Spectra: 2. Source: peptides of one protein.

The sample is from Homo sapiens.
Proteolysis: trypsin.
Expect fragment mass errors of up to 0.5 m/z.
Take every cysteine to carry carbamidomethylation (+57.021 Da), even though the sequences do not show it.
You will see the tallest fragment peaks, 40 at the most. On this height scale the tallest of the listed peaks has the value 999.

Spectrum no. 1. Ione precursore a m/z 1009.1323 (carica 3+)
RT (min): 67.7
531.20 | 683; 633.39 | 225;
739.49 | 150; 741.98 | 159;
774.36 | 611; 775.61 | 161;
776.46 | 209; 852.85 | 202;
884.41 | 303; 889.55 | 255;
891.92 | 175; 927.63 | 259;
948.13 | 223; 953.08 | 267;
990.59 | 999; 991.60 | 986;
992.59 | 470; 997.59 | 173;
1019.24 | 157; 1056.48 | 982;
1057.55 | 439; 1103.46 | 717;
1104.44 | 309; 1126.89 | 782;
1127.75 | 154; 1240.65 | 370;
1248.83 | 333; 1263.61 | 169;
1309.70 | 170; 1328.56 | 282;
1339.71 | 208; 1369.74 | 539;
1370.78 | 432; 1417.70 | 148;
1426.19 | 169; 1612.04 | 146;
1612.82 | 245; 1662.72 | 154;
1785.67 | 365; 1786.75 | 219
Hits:
* RSIFEMYEPSELESSHLTDQDNEIR	0.99
Peaks accounted for:
ion	m/z
y4	531.20
b5	633.39
b12^2+	741.98
y6	774.36
y7	889.55
b7	927.63
b16-H2O^2+	953.08
y8	990.59
b8	1056.48
b8 iso1	1057.55
y9	1103.46
y9 iso1	1104.44
b19^2+	1126.89
y10 or b10	1240.65
y11-H2O	1309.70
b11 or b23^2+	1369.74
b24^2+ or y24-H2O^2+	1426.19
b15 or y15	1785.67

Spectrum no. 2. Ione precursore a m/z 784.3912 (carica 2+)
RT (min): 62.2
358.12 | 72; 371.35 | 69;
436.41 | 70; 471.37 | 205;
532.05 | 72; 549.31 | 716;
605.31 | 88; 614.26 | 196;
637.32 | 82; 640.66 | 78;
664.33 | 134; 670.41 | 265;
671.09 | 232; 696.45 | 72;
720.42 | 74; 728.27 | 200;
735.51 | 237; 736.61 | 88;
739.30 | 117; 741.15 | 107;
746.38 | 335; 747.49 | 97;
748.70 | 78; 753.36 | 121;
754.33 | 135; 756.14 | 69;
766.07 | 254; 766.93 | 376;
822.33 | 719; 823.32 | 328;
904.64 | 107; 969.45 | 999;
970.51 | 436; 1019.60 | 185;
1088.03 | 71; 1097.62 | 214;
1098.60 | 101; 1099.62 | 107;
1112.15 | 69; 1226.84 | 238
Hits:
* IDIEKFSADLTCR	0.99
Peaks accounted for:
ion	m/z
y3	436.41
b4	471.37
y4	549.31
y10^2+	614.26
y5	664.33
y11^2+	670.41
y12^2+ or b6-H2O	728.27
y6	735.51
y6 iso1	736.61
b6	746.38
b6 iso1	747.49
y7	822.33
y7 iso1	823.32
b8	904.64
y8	969.45
y8 iso1	970.51
b9	1019.60
y9	1097.62
y9 iso1	1098.60
y10	1226.84

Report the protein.
Transcription elongation factor SPT6 (SUPT6H, Q7KZ85).